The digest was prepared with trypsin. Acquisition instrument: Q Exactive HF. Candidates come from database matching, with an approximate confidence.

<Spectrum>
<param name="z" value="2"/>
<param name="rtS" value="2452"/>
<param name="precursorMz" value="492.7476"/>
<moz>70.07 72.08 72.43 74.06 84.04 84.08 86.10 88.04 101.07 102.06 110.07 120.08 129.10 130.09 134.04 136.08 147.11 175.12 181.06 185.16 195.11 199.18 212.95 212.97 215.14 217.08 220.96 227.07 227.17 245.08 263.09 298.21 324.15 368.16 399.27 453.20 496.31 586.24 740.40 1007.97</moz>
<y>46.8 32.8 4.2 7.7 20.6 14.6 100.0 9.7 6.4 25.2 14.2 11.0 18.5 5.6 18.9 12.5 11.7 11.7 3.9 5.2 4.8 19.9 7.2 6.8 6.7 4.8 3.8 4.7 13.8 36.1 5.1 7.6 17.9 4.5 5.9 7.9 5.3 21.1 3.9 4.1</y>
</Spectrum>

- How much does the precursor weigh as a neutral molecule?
  983.481 Da, found by subtracting 1.00728 from the m/z and multiplying the difference by 2.

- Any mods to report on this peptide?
  No, none.

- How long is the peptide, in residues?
  A total of 9 residues.

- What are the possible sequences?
  ILATPPEED - 0.99

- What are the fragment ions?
  y1 at 134.04 | y2 at 263.09 | y5 at 586.24 | b2 at 227.17 | b3 at 298.21 | b4 at 399.27 | b5 at 496.31 | y2-H2O at 245.08 | a2 at 199.18 | int(PP) at 195.11 | int(PPE) at 324.15 | int(PPEE) at 453.20 | immonium P at 70.07 | immonium T at 74.06 | immonium E-H2O at 84.04 | immonium L/I at 86.10 | immonium D at 88.04 | immonium E at 102.06

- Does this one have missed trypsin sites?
  No missed cleavages.

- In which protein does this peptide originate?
  Transketolase (TKT, Q6B855), residues 284 to 292.

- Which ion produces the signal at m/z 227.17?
  Peak m/z 227.17 -> b2: the first 2 residues (IL), charge 1+.

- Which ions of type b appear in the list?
  b2, b3, b4 and b5.